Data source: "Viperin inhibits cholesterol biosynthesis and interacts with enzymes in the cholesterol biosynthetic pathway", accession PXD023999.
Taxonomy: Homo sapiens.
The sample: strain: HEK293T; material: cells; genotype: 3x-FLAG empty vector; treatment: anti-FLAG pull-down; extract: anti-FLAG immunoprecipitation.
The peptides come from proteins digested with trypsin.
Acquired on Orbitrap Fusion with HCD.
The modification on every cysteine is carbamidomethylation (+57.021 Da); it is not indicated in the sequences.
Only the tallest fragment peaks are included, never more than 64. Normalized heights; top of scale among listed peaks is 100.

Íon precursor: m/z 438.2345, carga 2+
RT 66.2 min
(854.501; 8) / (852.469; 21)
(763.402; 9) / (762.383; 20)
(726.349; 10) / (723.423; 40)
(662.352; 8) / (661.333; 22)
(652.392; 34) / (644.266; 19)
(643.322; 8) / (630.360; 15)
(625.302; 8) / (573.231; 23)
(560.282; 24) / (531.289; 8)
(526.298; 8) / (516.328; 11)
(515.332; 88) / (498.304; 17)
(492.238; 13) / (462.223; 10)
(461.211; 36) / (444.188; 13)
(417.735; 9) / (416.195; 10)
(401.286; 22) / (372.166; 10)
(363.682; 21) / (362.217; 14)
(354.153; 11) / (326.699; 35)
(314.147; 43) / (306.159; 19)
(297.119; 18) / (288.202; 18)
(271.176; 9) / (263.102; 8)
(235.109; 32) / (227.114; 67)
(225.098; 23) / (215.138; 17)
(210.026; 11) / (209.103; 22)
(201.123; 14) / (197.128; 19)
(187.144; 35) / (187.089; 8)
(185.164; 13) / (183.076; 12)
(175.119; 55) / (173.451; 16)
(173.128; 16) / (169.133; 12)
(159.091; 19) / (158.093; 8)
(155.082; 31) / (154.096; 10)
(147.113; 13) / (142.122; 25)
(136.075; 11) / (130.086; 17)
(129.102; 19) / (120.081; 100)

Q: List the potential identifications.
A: ITTVFSHA
Confidence in the match: 0.99
Lower-ranked matches: none found

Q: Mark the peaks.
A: immonium F at 120.081 | y(2) at 227.114 | y(3) at 314.147 | y(4) at 461.211 | a(2) at 187.144 | y(5) at 560.282 | y(2)-H2O at 209.103 | y(6) at 661.333 | y(7) at 762.383 | b(2)-H2O at 197.128 | b(2) at 215.138 | int FSH-H2O at 354.153 | int FSH at 372.166 | y(6)-H2O at 643.322

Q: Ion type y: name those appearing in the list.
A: y2, y3, y4, y5, y6 and y7.